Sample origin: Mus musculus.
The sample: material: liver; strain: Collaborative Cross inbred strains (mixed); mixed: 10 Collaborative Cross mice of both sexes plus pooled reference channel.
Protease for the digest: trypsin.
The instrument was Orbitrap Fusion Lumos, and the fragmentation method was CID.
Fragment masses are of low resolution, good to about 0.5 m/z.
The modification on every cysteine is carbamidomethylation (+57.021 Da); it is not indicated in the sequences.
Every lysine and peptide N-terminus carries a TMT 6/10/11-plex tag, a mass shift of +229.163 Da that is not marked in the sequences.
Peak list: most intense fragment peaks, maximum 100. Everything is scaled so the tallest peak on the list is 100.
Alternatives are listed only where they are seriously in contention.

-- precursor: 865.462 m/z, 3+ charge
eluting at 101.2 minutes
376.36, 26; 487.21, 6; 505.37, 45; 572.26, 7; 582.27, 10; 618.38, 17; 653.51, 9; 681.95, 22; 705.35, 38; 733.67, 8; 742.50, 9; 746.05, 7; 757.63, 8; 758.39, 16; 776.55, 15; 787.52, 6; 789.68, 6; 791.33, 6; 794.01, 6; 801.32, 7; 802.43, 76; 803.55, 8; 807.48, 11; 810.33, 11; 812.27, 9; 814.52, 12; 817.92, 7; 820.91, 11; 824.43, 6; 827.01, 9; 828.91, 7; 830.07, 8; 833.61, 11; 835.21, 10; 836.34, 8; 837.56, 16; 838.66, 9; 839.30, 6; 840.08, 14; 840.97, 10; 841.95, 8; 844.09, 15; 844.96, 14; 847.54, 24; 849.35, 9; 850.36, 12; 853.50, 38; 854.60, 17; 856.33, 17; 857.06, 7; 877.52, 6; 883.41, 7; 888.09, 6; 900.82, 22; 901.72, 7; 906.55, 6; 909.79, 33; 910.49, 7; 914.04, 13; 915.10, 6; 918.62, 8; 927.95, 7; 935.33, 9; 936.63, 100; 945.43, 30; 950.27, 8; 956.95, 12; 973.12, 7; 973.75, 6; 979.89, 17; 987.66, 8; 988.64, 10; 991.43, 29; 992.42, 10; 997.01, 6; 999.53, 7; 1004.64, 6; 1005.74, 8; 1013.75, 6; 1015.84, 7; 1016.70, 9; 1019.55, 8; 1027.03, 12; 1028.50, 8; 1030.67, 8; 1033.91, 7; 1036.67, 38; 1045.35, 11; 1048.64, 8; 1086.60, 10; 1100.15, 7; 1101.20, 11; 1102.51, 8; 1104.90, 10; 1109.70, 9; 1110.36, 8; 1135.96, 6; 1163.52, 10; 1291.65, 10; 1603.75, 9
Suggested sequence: DNISVEEFQAQINTASLEK (prob. 99%)
Modified residues: only the fixed ones | Monoisotopic mass: 2593.3641 Da | Bonds covered: 13 of 18 | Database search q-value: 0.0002 | Protein: Phosphatidylinositol 3,4,5-trisphosphate-dependent Rac exchanger 2 protein (Prex2, Q3LAC4) | Taxon: Mus musculus | Neutral mass: 2593.364 Da | Stretches of unproven order: D1-I3, S4-V5, E6-F8
Ion assignments:
- 376.36: y1
- 505.37: y2
- 572.26: b3
- 618.38: y3
- 681.95: b10 2+
- 705.35: y4
- 746.05: b11 2+
- 758.39: b5
- 776.55: y5
- 802.43: b12 2+
- 877.52: y6
- 909.79: b14 2+
- 936.63: b15-H2O 2+
- 945.43: b15 2+
- 991.43: y7
- 992.42: y7 13C
- 999.53: b7-NH3
- 1036.67: b17-H2O 2+
- 1086.60: y8-H2O
- 1101.20: b18-H2O 2+
- 1163.52: b8
- 1291.65: b9
- 1603.75: b12